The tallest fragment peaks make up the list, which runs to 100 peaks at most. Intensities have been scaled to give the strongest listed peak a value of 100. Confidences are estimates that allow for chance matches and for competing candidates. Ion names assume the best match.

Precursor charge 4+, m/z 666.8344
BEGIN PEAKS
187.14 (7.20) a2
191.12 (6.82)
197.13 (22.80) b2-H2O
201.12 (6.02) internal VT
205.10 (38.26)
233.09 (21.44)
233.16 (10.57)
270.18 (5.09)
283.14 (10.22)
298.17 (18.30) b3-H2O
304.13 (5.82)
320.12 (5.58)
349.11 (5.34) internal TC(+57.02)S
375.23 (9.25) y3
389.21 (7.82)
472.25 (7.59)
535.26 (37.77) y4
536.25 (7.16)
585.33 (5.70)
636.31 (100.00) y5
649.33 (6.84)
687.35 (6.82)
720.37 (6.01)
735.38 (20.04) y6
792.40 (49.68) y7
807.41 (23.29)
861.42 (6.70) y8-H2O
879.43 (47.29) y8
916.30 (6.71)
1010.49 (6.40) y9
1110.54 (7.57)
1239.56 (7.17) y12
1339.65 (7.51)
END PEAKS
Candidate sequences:
  LTTPTYGDLNHLVSAAMSGVTC(+57.02)SLR	90%
Modified residues: carbamidomethylation on C22 | Elemental formula: C113H186N32O38S2 | Calculated monoisotopic mass: 2663.3047 Da | Precursor mass error: +1.4 ppm | From protein: Tubulin beta chain (PBANKA_1206900, A0A509ATN3) | Precursor neutral mass: 2663.308 Da | Residues whose order the peaks leave open: L1-V13, S14-A16, S23-R25

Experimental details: The digestion used trypsin. Tandem mass spectra were obtained on Q Exactive Plus.